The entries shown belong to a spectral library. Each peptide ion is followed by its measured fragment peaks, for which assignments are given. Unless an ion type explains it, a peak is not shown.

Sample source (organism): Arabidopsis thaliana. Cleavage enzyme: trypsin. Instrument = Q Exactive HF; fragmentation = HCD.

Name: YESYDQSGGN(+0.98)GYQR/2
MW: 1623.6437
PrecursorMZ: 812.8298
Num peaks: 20
136.076 88 imm(Y)
175.119 26 y1
223.108 25 SY-CO internal
251.102 8 SY internal
265.118 99 a2
293.113 100 b2
303.177 25 y2
362.134 41 b3-H2O
366.130 7 SYD internal
380.144 34 b3
523.260 38 y4
695.307 13 y6
752.331 48 y7
839.364 78 y8
950.403 9 y9-NH3
967.423 38 y9
1065.425 7 y10-NH3
1082.454 55 y10
1245.504 9 y11
1332.542 49 y12
Certainty: very strong